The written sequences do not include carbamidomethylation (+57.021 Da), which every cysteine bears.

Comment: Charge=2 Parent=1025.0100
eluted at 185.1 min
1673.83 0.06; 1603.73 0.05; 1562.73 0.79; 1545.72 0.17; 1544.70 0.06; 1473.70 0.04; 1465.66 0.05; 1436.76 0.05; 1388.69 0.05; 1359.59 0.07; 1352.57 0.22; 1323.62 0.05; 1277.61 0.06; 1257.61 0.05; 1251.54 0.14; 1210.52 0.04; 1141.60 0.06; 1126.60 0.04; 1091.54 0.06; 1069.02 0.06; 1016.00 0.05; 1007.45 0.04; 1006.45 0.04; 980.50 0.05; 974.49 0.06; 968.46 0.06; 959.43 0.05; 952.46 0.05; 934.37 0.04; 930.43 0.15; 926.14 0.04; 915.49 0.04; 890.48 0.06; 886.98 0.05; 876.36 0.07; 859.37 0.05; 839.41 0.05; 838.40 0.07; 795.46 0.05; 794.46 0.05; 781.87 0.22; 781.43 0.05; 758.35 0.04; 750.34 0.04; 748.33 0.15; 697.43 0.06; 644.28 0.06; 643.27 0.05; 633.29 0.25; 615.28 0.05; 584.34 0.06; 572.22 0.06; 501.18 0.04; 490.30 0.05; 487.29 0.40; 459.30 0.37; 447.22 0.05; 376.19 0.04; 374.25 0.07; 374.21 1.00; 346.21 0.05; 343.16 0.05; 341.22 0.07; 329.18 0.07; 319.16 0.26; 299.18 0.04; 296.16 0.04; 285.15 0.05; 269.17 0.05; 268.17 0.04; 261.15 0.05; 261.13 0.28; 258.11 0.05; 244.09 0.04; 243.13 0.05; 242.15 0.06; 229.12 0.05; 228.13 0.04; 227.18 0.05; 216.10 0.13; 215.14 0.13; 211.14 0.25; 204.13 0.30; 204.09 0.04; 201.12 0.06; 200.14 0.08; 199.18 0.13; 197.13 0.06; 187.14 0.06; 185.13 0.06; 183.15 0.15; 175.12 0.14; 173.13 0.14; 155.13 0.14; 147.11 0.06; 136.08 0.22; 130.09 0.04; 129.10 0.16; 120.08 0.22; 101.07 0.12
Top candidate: IPYLPITNFNQN[+0.9840]WQDGK, probability 0.98
Precursor mass error: +2.5 ppm | Backbone bonds with an ion: 13 of 16 | Protein match: Filamin-B (FLNB, O75369) | Protein's organism: Homo sapiens | Measured neutral mass: 2048.005 Da
Peak labels: 147.11 [y1]; 204.13 [y2]; 319.16 [y3]; 447.22 [y4]; 633.29 [y5]; 748.33 [y6]; 1251.54 [y10]; 1352.57 [y11]; 1465.66 [y12]; 1562.73 [y13]; 781.87 [y13++]; 838.40 [y14++]; 968.46 [y16++]; 211.14 [b2]; 374.21 [b3]; 487.29 [b4]; 584.34 [b5]; 697.43 [b6]; 129.10 [y1-H2O]; 130.09 [y1-NH3]; 615.28 [y5-H2O]; 859.37 [y7-NH3]; 1544.70 [y13-H2O]; 1545.72 [y13-NH3]; 183.15 [a2]; 346.21 [a3]; 459.30 [a4]; 1016.00 [prec-H2O++]; 187.14 [internal IT-CO]; 197.13 [internal IT-H2O]; 215.14 [internal IT]; 216.10 [internal TN]; 244.09 [internal QN[+0.9840]]; 261.13 [internal PY]; 329.18 [internal ITN]; 101.07 [imm(Q)]; 120.08 [imm(F)]; 136.08 [imm(Y)]

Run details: The sample was sourced from Homo sapiens. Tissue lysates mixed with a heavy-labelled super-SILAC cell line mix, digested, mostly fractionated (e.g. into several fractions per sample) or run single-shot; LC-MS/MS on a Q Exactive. Digestion enzyme: trypsin. Fragmentation technique: HCD.